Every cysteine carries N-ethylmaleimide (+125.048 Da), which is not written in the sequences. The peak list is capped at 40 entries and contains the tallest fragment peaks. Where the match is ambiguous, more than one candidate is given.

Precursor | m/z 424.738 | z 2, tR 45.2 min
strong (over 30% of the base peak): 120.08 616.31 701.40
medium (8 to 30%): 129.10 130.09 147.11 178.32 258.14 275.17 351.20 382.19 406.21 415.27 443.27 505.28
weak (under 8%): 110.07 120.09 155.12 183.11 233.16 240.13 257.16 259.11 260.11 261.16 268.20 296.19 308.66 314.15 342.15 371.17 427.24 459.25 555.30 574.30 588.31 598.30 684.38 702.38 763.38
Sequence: FLT[-18.0106]VMQK
Conf.: probable
Calculated mass: 847.4626 Da; Explained intensity: 71%; Neutral mass: 847.461 Da
Fragment assignments: 147.11 is y1; 275.17 is y2; 406.21 is y3; 505.28 is y4; 588.31 is y5; 701.40 is y6; 351.20 is y6++; 261.16 is b2; 443.27 is b4; 574.30 is b5; 129.10 is y1-H2O; 130.09 is y1-NH3; 257.16 is y2-H2O; 258.14 is y2-NH3; 684.38 is y6-NH3; 233.16 is a2; 415.27 is a4; 155.12 is internal-T[-18.0106]V-CO; 183.11 is internal-T[-18.0106]V; 260.11 is internal-MQ; 296.19 is internal-LT[-18.0106]V; 427.24 is internal-LT[-18.0106]VM; 120.08 is imm(F)

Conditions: The study covers Yarrowia lipolytica and Rhodotorula toruloides. Experimental condition: strain: IFO0880; material: cells; method: label-free data-dependent acquisition, Orbitrap Fusion Lumos. enzyme=trypsin. The fragments were produced by HCD.